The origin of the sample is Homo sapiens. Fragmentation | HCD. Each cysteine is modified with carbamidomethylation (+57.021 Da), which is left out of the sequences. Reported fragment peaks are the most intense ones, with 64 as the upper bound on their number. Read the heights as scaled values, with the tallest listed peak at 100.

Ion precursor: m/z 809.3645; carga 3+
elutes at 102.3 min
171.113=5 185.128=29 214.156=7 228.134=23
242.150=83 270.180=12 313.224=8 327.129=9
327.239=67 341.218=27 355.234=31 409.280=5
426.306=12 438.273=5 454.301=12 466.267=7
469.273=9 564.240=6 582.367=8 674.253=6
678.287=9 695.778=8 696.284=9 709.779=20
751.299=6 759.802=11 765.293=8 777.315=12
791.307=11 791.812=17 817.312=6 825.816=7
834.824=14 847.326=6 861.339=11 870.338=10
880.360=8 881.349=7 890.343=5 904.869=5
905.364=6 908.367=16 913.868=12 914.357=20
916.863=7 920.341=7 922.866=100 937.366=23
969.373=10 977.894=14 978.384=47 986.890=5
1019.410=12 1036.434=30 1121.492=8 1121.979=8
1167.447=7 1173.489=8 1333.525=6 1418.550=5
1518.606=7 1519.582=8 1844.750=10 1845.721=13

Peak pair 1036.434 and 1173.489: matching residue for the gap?
Subtraction gives 137.055, which matches the residue mass of histidine (H) (137.059).

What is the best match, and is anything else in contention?
LAGIVQPNDGQCHVGSDNHYSAS
Reliability: very high, 99%

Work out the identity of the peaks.
GI internal at 171.11, b2 at 185.13, a3 at 214.16, VQ internal at 228.13, b3 at 242.15, GIV internal at 270.18, PND internal at 327.13, a4 at 327.24, IVQ internal at 341.22, b4 at 355.23, a5 at 426.31, IVQP internal at 438.27, b5 at 454.30, y5 at 564.24, b6 at 582.37, y6 at 678.29, y14-17^2 at 751.30, y14^2 at 759.80, y15^2 at 817.31, y17-18^2 at 913.87, y17-17^2 at 914.36, y9-17 at 920.34, y17^2 at 922.87, y9 at 937.37, y18-18^2 at 977.89, y18-17^2 at 978.38, y18^2 at 986.89, y10-17 at 1019.41, y10 at 1036.43, y21^2 at 1121.49, y11 at 1173.49, y12 at 1333.53, y14 at 1518.61, y17 at 1844.75